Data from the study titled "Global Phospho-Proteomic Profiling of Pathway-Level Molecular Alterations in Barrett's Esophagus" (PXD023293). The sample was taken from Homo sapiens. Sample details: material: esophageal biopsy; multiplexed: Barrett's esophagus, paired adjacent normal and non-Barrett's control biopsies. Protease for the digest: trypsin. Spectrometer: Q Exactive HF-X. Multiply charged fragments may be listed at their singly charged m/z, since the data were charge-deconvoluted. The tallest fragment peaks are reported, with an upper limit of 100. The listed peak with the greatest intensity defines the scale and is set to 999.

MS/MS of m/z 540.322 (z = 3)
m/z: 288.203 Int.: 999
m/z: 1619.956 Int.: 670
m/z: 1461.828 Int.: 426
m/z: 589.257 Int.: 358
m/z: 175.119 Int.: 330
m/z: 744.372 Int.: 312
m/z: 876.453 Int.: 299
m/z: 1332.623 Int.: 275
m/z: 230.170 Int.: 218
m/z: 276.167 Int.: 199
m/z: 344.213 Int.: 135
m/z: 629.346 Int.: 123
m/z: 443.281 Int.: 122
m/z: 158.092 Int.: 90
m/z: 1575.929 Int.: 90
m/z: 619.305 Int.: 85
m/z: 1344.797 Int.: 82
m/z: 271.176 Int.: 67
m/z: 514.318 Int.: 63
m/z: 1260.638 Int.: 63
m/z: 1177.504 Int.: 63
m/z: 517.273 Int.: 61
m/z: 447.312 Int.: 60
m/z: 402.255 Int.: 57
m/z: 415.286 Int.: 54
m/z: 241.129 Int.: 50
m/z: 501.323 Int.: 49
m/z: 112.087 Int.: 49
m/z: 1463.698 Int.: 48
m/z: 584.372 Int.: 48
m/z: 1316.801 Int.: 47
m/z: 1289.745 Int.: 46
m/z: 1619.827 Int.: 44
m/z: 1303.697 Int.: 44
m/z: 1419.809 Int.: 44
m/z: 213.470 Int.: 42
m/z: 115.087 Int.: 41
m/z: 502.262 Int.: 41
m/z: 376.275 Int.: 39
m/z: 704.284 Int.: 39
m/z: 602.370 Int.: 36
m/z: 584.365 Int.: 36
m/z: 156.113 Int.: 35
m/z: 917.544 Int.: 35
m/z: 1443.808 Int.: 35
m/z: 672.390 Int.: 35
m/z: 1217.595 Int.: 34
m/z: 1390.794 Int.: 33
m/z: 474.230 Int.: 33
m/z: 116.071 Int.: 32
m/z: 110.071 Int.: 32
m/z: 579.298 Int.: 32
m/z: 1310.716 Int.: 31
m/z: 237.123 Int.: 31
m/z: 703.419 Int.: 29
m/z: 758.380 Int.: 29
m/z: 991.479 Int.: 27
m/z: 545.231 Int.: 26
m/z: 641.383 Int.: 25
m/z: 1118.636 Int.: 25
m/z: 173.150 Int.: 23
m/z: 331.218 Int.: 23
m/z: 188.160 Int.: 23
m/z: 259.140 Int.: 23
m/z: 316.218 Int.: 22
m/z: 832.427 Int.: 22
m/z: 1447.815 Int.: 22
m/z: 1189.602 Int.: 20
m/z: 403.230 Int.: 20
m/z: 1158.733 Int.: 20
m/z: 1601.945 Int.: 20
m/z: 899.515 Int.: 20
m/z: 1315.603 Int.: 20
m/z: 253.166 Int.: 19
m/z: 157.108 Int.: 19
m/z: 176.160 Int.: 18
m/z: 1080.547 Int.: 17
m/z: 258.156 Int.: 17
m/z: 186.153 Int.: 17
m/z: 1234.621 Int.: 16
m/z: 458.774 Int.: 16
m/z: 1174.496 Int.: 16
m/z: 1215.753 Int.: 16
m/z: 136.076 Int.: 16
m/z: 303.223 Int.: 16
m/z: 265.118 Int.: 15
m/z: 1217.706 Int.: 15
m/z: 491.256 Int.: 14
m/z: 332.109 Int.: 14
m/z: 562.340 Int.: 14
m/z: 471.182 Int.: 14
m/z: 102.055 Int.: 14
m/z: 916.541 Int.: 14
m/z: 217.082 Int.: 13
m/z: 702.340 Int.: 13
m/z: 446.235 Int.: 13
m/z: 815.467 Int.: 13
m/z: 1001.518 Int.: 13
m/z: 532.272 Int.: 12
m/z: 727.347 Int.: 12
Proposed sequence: [+229.1629]-TAVTTPK[+229.1629]GETR - strong, 90%
PTMs: a TMT 6/10/11-plex tag on the N-terminus and a TMT 6/10/11-plex tag on K7
Molecular formula: C64[13C]8H125N17[15N]2O22
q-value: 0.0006
Source protein: Active breakpoint cluster region-related protein (ABR, Q12979)
Peak assignments: 175.119 [y1], 276.167 [y2], 916.541 [y6], 458.774 [y6^2], 1118.636 [y8], 1217.706 [y9], 331.218 [b1], 402.255 [b2], 501.323 [b3], 602.370 [b4], 703.419 [b5], 157.108 [y1-H2O], 158.092 [y1-NH3], 258.156 [y2-H2O], 259.140 [y2-NH3], 899.515 [y6-NH3], 584.365 [b4-H2O], 303.223 [a1], 102.055 [immonium E], 112.087 [immonium R-NH3], 230.170 [whole tag]